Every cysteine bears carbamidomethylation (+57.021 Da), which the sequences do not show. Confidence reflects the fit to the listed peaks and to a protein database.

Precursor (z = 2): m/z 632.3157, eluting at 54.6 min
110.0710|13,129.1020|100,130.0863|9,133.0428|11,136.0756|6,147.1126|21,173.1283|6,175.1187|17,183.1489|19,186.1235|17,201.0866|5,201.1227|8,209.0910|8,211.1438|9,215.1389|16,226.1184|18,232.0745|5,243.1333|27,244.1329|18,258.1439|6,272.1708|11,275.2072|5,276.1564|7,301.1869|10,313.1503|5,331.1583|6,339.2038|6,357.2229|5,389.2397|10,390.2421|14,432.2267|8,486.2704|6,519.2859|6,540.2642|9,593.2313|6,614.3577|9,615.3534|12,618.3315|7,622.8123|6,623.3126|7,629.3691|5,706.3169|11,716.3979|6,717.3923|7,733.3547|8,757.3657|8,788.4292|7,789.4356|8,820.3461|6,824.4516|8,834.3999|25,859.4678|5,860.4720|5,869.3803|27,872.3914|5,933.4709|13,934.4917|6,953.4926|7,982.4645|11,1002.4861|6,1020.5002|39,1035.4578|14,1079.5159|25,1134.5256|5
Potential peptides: {"DKSVTDSVMGPK": "99%"}
Monoisotopic mass: 1262.6177 Da
Precursor mass error: -0.6 ppm
Matched intensity: 37%
Bond coverage: 8 of 11
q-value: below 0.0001
Protein's organism: Mus musculus
What each peak is: 147.1126 (y1), 301.1869 (y3), 432.2267 (y4), 618.3315 (y6), 733.3547 (y7), 834.3999 (y8), 933.4709 (y9), 1020.5002 (y10), 331.1583 (b3), 129.1020 (y1-H2O), 130.0863 (y1-NH3), 1002.4861 (y10-H2O), 226.1184 (b2-H2O), 313.1503 (b3-H2O), 623.3126 (precursor-H2O^2)

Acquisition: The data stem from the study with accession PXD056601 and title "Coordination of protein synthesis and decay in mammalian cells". Biological source: Mus musculus. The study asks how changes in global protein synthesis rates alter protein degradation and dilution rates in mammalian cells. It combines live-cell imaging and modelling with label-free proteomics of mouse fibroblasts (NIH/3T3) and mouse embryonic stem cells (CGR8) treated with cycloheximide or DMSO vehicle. The sample was digested using trypsin. Peptides were fragmented with HCD and the spectra were recorded on Orbitrap Exploris 480.